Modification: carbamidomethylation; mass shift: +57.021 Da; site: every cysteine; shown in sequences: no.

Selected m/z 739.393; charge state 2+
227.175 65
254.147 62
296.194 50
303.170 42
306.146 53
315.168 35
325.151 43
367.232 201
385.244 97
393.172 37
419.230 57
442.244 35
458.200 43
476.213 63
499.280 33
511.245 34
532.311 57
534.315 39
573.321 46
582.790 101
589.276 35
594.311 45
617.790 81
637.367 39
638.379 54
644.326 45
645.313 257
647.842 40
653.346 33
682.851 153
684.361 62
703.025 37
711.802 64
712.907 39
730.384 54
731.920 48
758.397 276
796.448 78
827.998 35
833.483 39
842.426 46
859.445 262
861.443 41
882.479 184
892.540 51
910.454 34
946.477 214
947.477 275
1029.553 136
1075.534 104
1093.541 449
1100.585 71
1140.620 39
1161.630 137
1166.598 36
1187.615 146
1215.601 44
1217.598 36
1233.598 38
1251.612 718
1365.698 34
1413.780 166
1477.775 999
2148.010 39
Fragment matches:
ion	m/z
y5	645.313
y6	758.397
y7	859.445
y8	946.477
y9	1093.541
y10(2+)	582.790
y11	1251.612
y12(2+)	682.851
b2	227.175
b4	385.244
b5	532.311
b8	833.483
b11	1166.598
y7-NH3	842.426
y8-CH4SO	882.479
y9-H2O	1075.534
y10-CH4SO	1100.585
y11-CH4SO	1187.615
y11-H2O	1233.598
y11-NH3(2+)	617.790
b3-H2O	296.194
b4-H2O	367.232
prec-H2O(2+)	730.384
prec	1477.775
internal SAF	306.146
internal ISAF	419.230
Possible identities:
  IISAFSTIM[Oxidation]SVHR | confident, 99%
Modifications: oxidation on M9
Elemental formula: C65H108N18O19S
Cleavages seen: 9 of 12
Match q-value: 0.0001
Taxon: Mus musculus
Precursor neutral mass: 1476.771 Da

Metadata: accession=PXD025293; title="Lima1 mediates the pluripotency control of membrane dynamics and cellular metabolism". The biological material was derived from Mus musculus. Experimental condition: treatment: proximity-dependent biotinylation of Lima1 interactors; extract: anti-biotin antibody enrichment of biotinylated peptides. Enzymatic digestion was performed using trypsin. Mass spectrometer used: timsTOF Pro. The software merged each recognised isotope cluster into one peak at charge 1.